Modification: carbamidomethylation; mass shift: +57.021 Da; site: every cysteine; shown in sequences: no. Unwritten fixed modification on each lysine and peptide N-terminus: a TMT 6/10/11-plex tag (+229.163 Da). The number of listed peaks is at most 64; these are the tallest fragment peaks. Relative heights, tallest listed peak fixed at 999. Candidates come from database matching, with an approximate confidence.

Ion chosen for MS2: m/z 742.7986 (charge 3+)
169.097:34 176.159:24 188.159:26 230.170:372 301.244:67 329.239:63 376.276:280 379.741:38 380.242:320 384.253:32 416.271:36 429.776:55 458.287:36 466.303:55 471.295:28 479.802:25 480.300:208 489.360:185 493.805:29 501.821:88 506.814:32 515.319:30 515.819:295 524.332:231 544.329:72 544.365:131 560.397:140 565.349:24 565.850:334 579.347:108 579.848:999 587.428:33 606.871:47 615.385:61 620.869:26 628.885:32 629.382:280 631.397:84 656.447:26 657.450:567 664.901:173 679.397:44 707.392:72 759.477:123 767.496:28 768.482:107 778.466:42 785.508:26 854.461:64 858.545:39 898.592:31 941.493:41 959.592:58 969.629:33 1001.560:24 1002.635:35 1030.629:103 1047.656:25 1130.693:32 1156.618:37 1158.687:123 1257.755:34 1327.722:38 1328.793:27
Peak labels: 376.28 y1 | 489.36 y2 | 560.40 y3 | 657.45 y4 | 785.51 y5 | 898.59 y6 | 969.63 y7 | 587.43 b1 | 759.48 b3 | 380.24 b3^2 | 858.55 b4 | 429.78 b4^2 | 959.59 b5 | 480.30 b5^2 | 1030.63 b6 | 515.82 b6^2 | 1158.69 b7 | 579.85 b7^2 | 1257.76 b8 | 629.38 b8^2 | 1328.79 b9 | 664.90 b9^2 | 768.48 y5-NH3 | 471.30 b5-H2O^2 | 506.81 b6-H2O^2 | 620.87 b8-NH3^2 | 1002.64 a6 | 1130.69 a7 | 169.10 internal PA | 230.17 tag ion
Peptide call: KGDVTAQVALQPALK
Confidence in the match: firm, 99%
Other contenders: none found
PTMs: only the fixed ones | Calculated monoisotopic mass: 2225.3716 Da | Intensity explained: 69% | Bond coverage: 13 of 14 | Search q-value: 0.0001 | Precursor neutral mass: 2225.374 Da | Order taken from the database: G2-D3

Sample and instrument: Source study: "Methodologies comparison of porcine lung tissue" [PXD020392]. The sample comes from Sus scrofa domesticus. Lung proteins extracted by boiling in SDS/NP-40 lysis buffer, BCA and in-gel quantitation, TMT 11-plex labelling, peptide fractionation, Orbitrap LC-MS with MS2, SPS-MS3 or RTS-MS3 acquisition. The sample: material: lung tissue; tmt mix: control and hydrogen sulfide inhalation lung samples; fraction: fraction 4. Enzyme: trypsin. Mass spectrometer Orbitrap Fusion Lumos, fragmentation HCD.